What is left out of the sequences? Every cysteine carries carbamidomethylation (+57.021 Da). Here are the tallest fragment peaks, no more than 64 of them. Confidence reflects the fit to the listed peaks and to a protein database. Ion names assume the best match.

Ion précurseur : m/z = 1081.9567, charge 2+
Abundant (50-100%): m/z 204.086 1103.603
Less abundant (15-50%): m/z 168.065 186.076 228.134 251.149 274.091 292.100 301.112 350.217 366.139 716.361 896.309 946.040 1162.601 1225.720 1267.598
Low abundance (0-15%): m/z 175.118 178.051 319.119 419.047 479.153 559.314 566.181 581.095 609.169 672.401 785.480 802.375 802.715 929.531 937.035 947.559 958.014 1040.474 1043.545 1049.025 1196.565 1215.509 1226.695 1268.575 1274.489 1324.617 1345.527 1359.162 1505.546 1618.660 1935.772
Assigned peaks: b12 1267.598, b2 228.134, y3-H2O 301.112, y9 896.309, y14 1345.527, y15 1505.546, y16 1618.660, b11 1196.565, y4 479.153, y19 1935.772, b13 1324.617, y13 1274.489, y3 319.119, y5 566.181
Best candidate: VQSTELCAGHLAGGTDSCQGD
Conf.: 0.99
Calculated mass: 2161.9004 Da | Precursor mass error: -0.7 ppm | Matched intensity: 18% | Bonds covered: 11 of 20 | Taxon: Homo sapiens | Termini: one end was not made by the enzyme | Stretches of unproven order: V1-Q2, S3-E5, G9-L11, G14-D16, Q19-D21

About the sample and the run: This sample is of Homo sapiens origin. Experimental condition: material: depleted plasma; time: baseline; treatment: none (pre-treatment); clinical group: axial spondyloarthritis, responder. Digested with trypsin. The instrument used was Q Exactive HF.